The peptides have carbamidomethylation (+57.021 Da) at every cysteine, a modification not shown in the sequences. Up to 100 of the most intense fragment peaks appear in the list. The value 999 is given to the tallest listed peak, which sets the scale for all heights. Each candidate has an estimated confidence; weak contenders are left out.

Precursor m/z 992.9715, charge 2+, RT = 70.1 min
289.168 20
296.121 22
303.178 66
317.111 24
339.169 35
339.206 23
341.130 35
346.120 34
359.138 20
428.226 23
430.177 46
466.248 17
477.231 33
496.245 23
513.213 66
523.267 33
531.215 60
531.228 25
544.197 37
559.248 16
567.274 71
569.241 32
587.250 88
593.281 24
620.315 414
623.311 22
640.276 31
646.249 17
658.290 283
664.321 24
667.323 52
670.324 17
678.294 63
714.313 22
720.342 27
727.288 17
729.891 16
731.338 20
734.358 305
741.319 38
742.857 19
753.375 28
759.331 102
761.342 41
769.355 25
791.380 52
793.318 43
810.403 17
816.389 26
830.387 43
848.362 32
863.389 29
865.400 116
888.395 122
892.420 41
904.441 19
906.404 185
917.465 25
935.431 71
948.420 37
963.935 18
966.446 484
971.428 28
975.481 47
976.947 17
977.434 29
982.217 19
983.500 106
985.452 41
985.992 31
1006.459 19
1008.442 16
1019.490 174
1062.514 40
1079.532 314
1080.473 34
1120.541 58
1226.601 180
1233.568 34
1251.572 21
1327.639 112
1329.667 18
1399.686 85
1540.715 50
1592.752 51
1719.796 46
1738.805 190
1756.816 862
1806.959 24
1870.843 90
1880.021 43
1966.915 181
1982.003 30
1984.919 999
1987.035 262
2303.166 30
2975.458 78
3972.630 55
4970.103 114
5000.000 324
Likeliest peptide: LDPTCATFITMNPGYAGR, secure, 99%
Mods: only the fixed ones; Molecular formula: C86H133N23O27S2; Calculated mass: 1983.9183 Da; Intensity explained: 65%; Bonds covered: 13 of 17; Precursor neutral mass: 1983.928 Da
Assignments: 303.178 = y3 | 341.130 = int PTC-H2O | 359.138 = int PTC | 430.177 = int PTCA | 466.248 = y4 | 523.267 = y5 | 569.241 = b5-H2O | 587.250 = b5 | 620.315 = y6 | 640.276 = b6-H2O | 658.290 = b6 | 664.321 = y12 2+ | 678.294 = int PTCATF | 731.338 = a7 | 734.358 = y7 | 741.319 = b7-H2O | 759.331 = b7 | 830.387 = y15 2+ | 848.362 = y8-NH3 | 865.400 = y8 | 888.395 = b8-H2O | 906.404 = b8 | 966.446 = y9 | 1019.490 = b9 | 1062.514 = y10-NH3 | 1079.532 = y10 | 1120.541 = b10 | 1226.601 = y11 | 1233.568 = b11-H2O | 1251.572 = b11 | 1327.639 = y12 | 1540.715 = y14-H2O | 1738.805 = y16-H2O | 1756.816 = y16 | 1984.919 = p

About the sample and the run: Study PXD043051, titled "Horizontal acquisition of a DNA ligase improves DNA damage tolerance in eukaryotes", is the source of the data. In terms of species, the sample is from Adineta vaga. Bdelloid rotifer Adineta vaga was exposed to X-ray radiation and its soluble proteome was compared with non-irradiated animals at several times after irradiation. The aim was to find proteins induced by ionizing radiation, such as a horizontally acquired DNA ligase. Recorded for this sample: material: whole animal soluble protein extract. Enzymatic digestion was performed using trypsin. The spectra were recorded on timsTOF Pro.